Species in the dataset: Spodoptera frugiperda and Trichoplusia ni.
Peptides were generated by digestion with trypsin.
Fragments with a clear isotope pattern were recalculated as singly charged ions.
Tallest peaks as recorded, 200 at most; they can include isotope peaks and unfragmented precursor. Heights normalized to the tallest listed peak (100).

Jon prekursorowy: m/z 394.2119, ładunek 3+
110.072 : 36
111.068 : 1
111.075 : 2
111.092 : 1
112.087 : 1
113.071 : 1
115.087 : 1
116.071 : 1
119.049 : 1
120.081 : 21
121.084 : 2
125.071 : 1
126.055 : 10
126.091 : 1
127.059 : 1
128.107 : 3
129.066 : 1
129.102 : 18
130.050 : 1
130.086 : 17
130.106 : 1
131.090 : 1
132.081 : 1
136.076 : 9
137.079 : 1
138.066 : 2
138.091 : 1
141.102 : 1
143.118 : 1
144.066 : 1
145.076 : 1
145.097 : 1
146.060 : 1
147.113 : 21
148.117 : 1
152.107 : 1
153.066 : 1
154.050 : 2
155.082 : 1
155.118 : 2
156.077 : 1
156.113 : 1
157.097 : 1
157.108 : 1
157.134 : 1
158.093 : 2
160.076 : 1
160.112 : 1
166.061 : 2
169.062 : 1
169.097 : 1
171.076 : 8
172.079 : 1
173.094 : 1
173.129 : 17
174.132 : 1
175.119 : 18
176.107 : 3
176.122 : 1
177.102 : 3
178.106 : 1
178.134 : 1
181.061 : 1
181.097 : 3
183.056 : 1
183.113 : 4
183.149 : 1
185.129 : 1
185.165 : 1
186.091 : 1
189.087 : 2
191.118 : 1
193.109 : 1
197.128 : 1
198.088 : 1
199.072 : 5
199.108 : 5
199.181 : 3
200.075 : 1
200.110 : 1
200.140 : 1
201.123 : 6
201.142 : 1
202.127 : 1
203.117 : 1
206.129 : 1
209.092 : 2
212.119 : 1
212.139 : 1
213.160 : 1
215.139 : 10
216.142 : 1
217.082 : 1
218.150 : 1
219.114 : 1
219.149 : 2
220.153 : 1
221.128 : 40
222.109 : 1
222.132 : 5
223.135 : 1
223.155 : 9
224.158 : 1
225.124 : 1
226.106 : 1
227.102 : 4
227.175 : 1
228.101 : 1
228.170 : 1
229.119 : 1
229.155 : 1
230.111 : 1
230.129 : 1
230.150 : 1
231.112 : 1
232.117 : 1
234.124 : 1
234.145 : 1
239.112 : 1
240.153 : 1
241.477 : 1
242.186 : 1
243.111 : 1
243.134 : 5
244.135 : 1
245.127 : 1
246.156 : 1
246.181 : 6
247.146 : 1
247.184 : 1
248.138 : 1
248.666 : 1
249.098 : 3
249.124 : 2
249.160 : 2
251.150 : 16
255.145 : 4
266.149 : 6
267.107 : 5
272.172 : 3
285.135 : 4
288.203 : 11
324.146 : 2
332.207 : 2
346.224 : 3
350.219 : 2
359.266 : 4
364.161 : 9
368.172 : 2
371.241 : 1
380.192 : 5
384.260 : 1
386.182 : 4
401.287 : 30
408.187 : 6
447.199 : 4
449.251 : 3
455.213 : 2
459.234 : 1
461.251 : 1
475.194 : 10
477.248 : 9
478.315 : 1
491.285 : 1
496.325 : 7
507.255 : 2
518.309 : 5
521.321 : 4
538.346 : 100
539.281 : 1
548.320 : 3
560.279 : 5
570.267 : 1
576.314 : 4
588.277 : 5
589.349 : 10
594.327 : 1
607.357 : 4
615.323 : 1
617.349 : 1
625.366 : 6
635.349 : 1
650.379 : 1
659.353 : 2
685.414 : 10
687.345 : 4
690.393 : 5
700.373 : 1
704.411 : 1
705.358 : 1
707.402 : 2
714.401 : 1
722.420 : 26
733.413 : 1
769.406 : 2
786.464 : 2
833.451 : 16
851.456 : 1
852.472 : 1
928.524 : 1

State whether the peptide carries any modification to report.
Modifications to report: none.

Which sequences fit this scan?
ESLEPEHLVK (confident, 99%)

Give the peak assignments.
110.072 [immonium H], 722.420 [y6], 147.113 [y1], 129.102 [y1-H2O], 130.086 [y1-NH3], 833.451 [y7-H2O], 477.248 [internal PEHL], 364.161 [internal PEH], 496.325 [y4], 625.366 [y5], 246.181 [y2], 380.192 [internal EHL], 199.072 [b2-H2O], 359.266 [y3], 576.314 [internal PEHLV], 607.357 [y5-H2O], 350.219 [internal HLV], 189.087 [a2], 111.075 [immonium H M+1], 248.666 [y4++], 478.315 [y4-H2O], 148.117 [y1 M+1], 228.170 [y2-H2O], 704.411 [y6-H2O], 131.090 [y1-NH3 M+1], 130.106 [y1-H2O M+1], 851.456 [y7], 217.082 [b2], 247.184 [y2 M+1], 229.155 [y2-NH3], 200.075 [b2-H2O M+1], 240.153 [y4-NH3++]